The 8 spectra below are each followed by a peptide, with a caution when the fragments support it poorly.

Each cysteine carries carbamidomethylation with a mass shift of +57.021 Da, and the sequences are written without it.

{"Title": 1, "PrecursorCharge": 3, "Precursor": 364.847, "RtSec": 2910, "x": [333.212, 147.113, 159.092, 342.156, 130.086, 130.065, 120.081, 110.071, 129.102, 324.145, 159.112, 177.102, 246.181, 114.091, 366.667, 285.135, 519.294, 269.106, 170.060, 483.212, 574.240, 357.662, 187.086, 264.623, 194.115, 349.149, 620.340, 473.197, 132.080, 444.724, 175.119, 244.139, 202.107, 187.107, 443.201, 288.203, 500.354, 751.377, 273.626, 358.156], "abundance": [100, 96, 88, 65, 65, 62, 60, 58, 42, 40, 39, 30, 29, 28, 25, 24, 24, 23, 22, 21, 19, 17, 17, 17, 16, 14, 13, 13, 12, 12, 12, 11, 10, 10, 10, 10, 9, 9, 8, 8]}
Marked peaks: y1 147.113; y2 246.181; y3 333.212; y4 519.294; y5 620.340; y6 751.377; y7++ 444.724; b3 342.156; b4 473.197; b5 574.240; y1-H2O 129.102; y1-NH3 130.086; b2-H2O 187.086; b3-H2O 324.145; a2 177.102; internal-SV-CO 159.112; internal-SV 187.107; internal-HM 269.106; internal-FH 285.135; immonium H 110.071; immonium F 120.081; immonium W 159.092
Proposed peptides:
  GFHMTWSVK - secure, 99%
Chemical formula: C51H73N13O12S
Monoisotopic mass: 1091.5222 Da
Cleavages seen: 7 of 8
From protein: Tubulin polyglutamylase complex subunit 2 (TPGS2, Q68CL5)
Location: 74-82
Measured neutral mass: 1091.519 Da

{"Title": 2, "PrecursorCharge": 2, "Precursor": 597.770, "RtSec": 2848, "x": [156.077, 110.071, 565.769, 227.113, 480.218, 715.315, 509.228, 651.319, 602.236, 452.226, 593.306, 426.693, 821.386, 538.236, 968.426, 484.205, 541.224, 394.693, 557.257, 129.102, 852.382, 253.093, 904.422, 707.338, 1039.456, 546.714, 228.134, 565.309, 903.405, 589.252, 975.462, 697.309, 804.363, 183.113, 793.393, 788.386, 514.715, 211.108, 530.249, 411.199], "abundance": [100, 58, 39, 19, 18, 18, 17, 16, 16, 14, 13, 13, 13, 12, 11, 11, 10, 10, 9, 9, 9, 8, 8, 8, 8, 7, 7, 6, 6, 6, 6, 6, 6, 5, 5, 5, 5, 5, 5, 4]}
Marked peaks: y1 156.077; y2 227.113; y5 602.236; y6 715.315; y7 852.382; y7++ 426.693; y8++ 484.205; y9++ 541.224; b2 228.134; b4 480.218; b5 593.306; b6 707.338; b7 821.386; b7++ 411.199; b8 968.426; b9 1039.456; y5-CH4SO 538.236; y6-CH4SO 651.319; y7-CH4SO++ 394.693; y8-CH4SO 903.405; y9-CH4SO++ 509.228; b2-NH3 211.108; b7-NH3 804.363; b8-CH4SO 904.422; b9-CH4SO 975.462; a4 452.226; a5 565.309; a7 793.393; precursor-CH4SO++ 565.769; precursor-NH3++ 589.252; internal-DH 253.093; immonium H 110.071
Proposed peptides:
  LNDHLNNM(+15.99)AH - secure, 99%
Chemical formula: C48H75N17O17S
Monoisotopic mass: 1193.5248 Da
Cleavages seen: 9 of 9
From protein: 2-oxoadipate dehydrogenase complex component E1 (DHTKD1, Q96HY7)
Location: 488-497
Measured neutral mass: 1193.525 Da

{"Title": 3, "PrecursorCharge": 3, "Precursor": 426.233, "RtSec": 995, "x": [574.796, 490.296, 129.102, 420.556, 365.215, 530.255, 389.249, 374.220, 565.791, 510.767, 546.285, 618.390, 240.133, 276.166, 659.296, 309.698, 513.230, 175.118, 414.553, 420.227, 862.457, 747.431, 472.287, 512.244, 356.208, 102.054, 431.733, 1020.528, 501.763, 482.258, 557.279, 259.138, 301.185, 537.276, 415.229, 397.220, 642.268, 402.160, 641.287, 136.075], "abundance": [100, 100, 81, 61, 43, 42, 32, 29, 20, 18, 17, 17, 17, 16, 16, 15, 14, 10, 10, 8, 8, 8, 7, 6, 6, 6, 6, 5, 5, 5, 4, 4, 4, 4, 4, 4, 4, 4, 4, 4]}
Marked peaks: y1 175.118; y2 276.166; y3 389.249; y4 490.296; y5 618.390; y5++ 309.698; y6 747.431; y6++ 374.220; y7 862.457; y7++ 431.733; y8++ 482.258; y9 1020.528; y9++ 510.767; y10++ 546.285; y11++ 574.796; b5 415.229; b6 530.255; b7 659.296; y2-NH3 259.138; y4-H2O 472.287; y5-NH3++ 301.185; y6-H2O++ 365.215; y9-H2O++ 501.763; y10-H2O++ 537.276; y11-H2O++ 565.791; b3-NH3 240.133; b5-H2O 397.220; b6-H2O 512.244; b6-NH3 513.230; b7-H2O 641.287; b7-NH3 642.268; precursor-H2O+++ 420.227; precursor-NH3+++ 420.556; immonium E 102.054
Proposed peptides:
  KGAGTDEKTLTR - secure, 99%
Chemical formula: C52H93N17O20
Monoisotopic mass: 1275.6783 Da
Cleavages seen: 11 of 11
From protein: Annexin A6 (ANXA6, P08133)
Location: 613-624
Measured neutral mass: 1275.677 Da

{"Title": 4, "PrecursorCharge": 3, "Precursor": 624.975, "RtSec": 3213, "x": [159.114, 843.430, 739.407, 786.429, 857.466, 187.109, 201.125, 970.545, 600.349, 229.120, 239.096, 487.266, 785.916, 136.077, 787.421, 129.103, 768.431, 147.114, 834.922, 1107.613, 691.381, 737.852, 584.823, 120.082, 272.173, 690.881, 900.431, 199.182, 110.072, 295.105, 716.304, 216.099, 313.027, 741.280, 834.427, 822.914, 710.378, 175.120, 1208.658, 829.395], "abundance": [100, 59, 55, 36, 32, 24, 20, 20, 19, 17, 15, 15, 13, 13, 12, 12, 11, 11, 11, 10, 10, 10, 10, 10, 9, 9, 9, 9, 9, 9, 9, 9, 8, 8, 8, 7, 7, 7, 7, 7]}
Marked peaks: y1 175.120; y2 272.173; y4 487.266; y5 600.349; y6 786.429; y7 857.466; y8 970.545; y9 1107.613; y10 1208.658; y13++ 785.916; y14++ 843.430; b2 187.109; y14-H2O++ 834.427; y14-NH3++ 834.922; a2 159.114; internal-SQ 216.099; immonium H 110.072; immonium F 120.082
Proposed peptides:
  SVDSQFTHLAWINTPR selected as M+1 - probable, 90%
Chemical formula: C84H126N24O25
Monoisotopic mass: 1870.9326 Da
Cleavages seen: 11 of 15
Measured neutral mass: 1871.903 Da (M+1 peak)

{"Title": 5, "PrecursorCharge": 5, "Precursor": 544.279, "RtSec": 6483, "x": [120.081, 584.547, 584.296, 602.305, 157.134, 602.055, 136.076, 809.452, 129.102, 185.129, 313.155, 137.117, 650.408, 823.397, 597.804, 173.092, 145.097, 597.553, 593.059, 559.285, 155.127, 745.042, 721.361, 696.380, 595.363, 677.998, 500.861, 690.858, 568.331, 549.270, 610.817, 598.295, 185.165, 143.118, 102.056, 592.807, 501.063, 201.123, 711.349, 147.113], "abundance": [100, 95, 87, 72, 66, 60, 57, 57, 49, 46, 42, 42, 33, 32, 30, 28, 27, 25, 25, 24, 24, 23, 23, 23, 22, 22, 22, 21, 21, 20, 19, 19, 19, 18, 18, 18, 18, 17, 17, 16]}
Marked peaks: y1 147.113; y13++ 711.349; y16+++ 598.295; y19+++ 721.361; y20+++ 745.042; y1-H2O 129.102; y5-H2O 602.305; immonium E 102.056
Proposed peptides:
  (+43.01)-RLATALQKLEEAEKAADESERGMK - uncertain, 45%
  another sequence or form - uncertain, 55%
Measured neutral mass: 2716.359 Da

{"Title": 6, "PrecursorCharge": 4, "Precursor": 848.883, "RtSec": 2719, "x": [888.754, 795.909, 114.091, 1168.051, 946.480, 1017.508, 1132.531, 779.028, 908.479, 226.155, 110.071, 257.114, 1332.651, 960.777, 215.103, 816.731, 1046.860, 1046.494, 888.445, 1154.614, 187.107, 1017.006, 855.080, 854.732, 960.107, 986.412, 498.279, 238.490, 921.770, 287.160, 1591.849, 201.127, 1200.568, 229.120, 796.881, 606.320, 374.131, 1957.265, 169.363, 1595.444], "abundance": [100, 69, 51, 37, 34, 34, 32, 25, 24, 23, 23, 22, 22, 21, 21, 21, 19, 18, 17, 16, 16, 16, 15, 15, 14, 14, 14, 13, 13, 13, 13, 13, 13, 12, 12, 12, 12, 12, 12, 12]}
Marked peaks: y4 498.279; y8 946.480; y14++ 795.909; y16++ 908.479; y18++ 1017.006; y23+++ 854.732; internal-DSGN 374.131; immonium H 110.071; y18++ M+1 1017.508
Proposed peptides:
  (+43.01)-VDSGNDVTDIADDGCPKPPEIAHGYVEHSVR - uncertain, 60%
  another sequence or form - uncertain, 40%
Measured neutral mass: 3391.503 Da

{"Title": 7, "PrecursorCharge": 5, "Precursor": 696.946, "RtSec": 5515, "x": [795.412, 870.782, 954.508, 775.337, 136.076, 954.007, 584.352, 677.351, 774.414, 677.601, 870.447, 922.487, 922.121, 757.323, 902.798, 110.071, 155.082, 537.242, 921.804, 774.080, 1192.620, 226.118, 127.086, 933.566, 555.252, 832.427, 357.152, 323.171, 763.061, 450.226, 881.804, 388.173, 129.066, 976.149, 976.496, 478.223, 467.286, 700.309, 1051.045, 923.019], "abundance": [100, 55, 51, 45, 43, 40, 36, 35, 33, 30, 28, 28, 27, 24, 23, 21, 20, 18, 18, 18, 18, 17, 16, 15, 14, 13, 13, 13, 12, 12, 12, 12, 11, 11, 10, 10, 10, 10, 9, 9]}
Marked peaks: y5 584.352; y8 933.566; y8++ 467.286; y16++ 954.007; y18++ 1051.045; y19+++ 763.061; y20++ 1192.620; y20+++ 795.412; y22+++ 870.447; y23+++ 902.798; y24+++ 921.804; b2 129.066; b6 357.152; b8 555.252; b10 775.337; b8-H2O 537.242; b9-H2O 700.309; b10-H2O 757.323; internal-GP-CO 127.086; internal-GP 155.082; internal-PQ 226.118; internal-PPQ 323.171; internal-PWGH 478.223; immonium H 110.071; immonium Y 136.076; y22+++ M+1 870.782; y16++ M+1 954.508
Proposed peptides:
  AGGGGGPTYGPPQPWGHPDVHIM(+15.99)QHHVLPIQAR - probable, 90%
Chemical formula: C156H230N48O42S
Monoisotopic mass: 3479.7058 Da
Cleavages seen: 12 of 32
From protein: Serrate RNA effector molecule homolog (SRRT, Q9BXP5)
Location: 101-133
Measured neutral mass: 3479.694 Da

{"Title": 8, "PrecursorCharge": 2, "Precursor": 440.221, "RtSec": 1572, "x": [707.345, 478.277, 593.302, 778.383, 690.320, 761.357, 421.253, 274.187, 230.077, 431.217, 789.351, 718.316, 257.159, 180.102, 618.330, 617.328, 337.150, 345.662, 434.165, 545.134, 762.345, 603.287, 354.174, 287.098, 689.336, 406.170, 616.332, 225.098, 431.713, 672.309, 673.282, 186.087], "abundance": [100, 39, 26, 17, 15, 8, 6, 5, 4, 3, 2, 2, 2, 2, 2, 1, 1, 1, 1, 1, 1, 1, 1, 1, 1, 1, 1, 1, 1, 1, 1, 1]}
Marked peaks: y2 274.187; y3 421.253; y4 478.277; y5 593.302; y6 707.345; y6++ 354.174; y7 778.383; y2-NH3 257.159; y6-H2O 689.336; y6-NH3 690.320; y6-NH3++ 345.662; y7-NH3 761.357; precursor-H2O++ 431.217; internal-AN 186.087; internal-ND 230.077; internal-NDG 287.098; internal-NDGF 434.165
Proposed peptides:
  TANDGFVR - secure, 99%
Chemical formula: C37H58N12O13
Monoisotopic mass: 878.4246 Da
Cleavages seen: 6 of 7
Measured neutral mass: 878.427 Da

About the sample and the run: Organism(s): Homo sapiens. The method of fragmentation was HCD.